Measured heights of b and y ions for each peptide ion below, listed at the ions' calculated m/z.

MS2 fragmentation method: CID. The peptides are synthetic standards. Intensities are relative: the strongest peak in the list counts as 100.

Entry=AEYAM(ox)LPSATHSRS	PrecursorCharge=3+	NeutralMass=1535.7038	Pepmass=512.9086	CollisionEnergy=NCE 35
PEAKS
• 668.819 100% "y12++"
• 587.288 30% "y11++"
• 587.290 30% "y5"
• 551.769 29% "y10++"
• 421.709 17% "y8++"
• 201.087 15% "b2"
• 478.251 13% "y9++"
• 364.150 5% "b3"
• 435.187 4% "b4"
• 842.411 4% "y8"
• 695.307 3% "b6"
• 733.341 2% "y13++"
• 582.223 2% "b5"
• 486.242 2% "y4"
• 349.183 1% "y3"
• 373.183 1% "y7++"
• 955.496 1% "y9"
• 329.667 1% "y6++"
• 243.625 1% "y4++"
• 658.327 1% "y6"
• 716.338 1% "b13++"
• 745.359 1% "y7"
• 638.287 1% "b12++"
• 294.148 1% "y5++"
• 262.151 1% "y2"
• 792.360 1% "b7"
• 594.771 1% "b11++"
• 175.095 1% "y3++"
• 879.392 1% "b8"
• 950.429 1% "b9"
• 1102.531 1% "y10"
• 1051.476 1% "b10"
$$$$

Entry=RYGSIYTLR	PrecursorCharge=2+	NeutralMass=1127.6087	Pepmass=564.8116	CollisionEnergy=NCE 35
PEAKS
• 972.515 100% "y8"
• 954.504 95% "b8"
• 841.420 58% "b7"
• 809.452 51% "y7"
• 740.373 51% "b6"
• 175.119 35% "y1"
• 577.309 24% "b5"
• 552.314 14% "y4"
• 752.430 9% "y6"
• 665.398 9% "y5"
• 464.225 9% "b4"
• 389.251 8% "y3"
• 288.203 6% "y2"
• 421.214 5% "b7++"
• 320.172 4% "b2"
• 377.193 3% "b3"
• 289.158 1% "b5++"
• 405.229 1% "y7++"
• 333.203 1% "y5++"
$$$$

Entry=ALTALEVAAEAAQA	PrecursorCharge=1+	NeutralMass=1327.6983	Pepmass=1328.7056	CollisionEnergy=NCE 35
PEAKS
• 1111.599 100% "b12"
• 1040.562 82% "b11"
• 1239.658 46% "b13"
• 969.525 41% "b10"
• 840.483 18% "b9"
• 769.445 11% "b8"
• 698.408 5% "b7"
• 1257.668 2% "y13"
• 599.340 1% "b6"
• 631.305 1% "y7"
• 972.500 1% "y10"
• 1043.537 1% "y11"
• 1144.584 1% "y12"
• 859.416 1% "y9"
• 470.297 1% "b5"
• 730.373 1% "y8"
• 560.267 1% "y6"
$$$$

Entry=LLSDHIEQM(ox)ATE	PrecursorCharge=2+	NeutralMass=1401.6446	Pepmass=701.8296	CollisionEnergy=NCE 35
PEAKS
• 628.303 100% "b11++"
• 1154.551 28% "b10"
• 577.779 24% "b10++"
• 1083.514 15% "b9"
• 936.479 15% "b8"
• 808.420 14% "b7"
• 542.261 10% "b9++"
• 249.108 9% "y2"
• 679.377 8% "b6"
• 595.239 7% "y5"
• 467.181 6% "y4"
• 1176.484 4% "y10"
• 1255.599 4% "b11"
• 588.745 3% "y10++"
• 320.145 3% "y3"
• 566.293 3% "b5"
• 724.282 2% "y6"
• 645.288 2% "y11++"
• 837.366 1% "y7"
• 974.425 1% "y8"
• 227.175 1% "b2"
• 429.234 1% "b4"
• 1089.452 1% "y9"
• 314.207 1% "b3"
• 340.192 1% "b6++"
• 1289.568 1% "y11"
$$$$

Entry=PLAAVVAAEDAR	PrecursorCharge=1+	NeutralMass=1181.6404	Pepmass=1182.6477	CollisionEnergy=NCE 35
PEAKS
• 937.499 100% "b10"
• 622.392 79% "b7"
• 452.287 75% "b5"
• 551.355 69% "b6"
• 693.429 56% "b8"
• 632.300 42% "y6"
• 972.511 38% "y10"
• 901.474 37% "y9"
• 353.218 32% "b4"
• 1085.595 29% "y11"
• 830.437 26% "y8"
• 1008.536 23% "b11"
• 822.472 19% "b9"
• 361.183 16% "y3"
• 731.368 16% "y7"
• 561.263 14% "y5"
• 490.226 5% "y4"
$$$$

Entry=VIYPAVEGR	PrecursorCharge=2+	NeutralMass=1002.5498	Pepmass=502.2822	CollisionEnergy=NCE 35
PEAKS
• 396.206 100% "y7++"
• 628.341 94% "y6"
• 791.405 89% "y7"
• 376.223 38% "b3"
• 213.160 31% "b2"
• 314.674 6% "y6++"
• 361.183 3% "y3"
• 531.289 3% "y5"
• 460.251 2% "y4"
• 643.381 2% "b6"
• 232.140 2% "y2"
• 772.424 1% "b7"
• 544.313 1% "b5"
• 473.276 1% "b4"
• 904.489 1% "y8"
• 452.748 1% "y8++"
• 175.119 1% "y1"
• 829.445 1% "b8"
• 266.148 1% "y5++"
$$$$